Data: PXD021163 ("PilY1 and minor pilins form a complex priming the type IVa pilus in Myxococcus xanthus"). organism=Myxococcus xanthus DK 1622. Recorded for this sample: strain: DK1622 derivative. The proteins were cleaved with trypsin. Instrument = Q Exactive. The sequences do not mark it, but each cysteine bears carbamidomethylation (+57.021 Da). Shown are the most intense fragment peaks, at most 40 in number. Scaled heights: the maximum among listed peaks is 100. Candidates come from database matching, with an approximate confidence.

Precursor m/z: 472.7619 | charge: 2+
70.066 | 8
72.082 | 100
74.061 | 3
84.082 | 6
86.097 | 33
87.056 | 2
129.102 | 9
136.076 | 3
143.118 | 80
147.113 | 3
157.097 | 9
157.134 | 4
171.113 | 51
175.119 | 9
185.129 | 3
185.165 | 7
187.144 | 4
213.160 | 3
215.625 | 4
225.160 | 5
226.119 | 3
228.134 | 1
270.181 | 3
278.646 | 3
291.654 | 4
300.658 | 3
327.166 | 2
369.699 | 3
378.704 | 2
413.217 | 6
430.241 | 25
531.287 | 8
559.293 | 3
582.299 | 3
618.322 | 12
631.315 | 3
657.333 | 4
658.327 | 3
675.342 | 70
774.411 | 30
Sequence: GIVGSTPSAR 99%
Modifications: none
Elemental formula: C39H69N13O14
Theoretical neutral mass: 943.5087 Da
Precursor mass error: +0.6 ppm
Share of listed intensity explained: 89%
Bonds covered: 6 of 9
Protein match: PAP2 family protein (MXAN_2614, Q1D940)
Position in protein: 96-105
Taxon: Myxococcus xanthus
What each peak is:
70.066 imm. P
72.082 imm. V
74.061 imm. T
86.097 imm. L/I
129.102 internal-VG-28
143.118 a2
157.097 internal-VG
171.113 b2
175.119 y1
185.165 internal-IV-28
213.160 internal-IV
270.181 b3
300.658 y6-18^2
378.704 y8-18^2
413.217 y4-17
430.241 y4
531.287 y5
618.322 y6
657.333 y7-18
675.342 y7
774.411 y8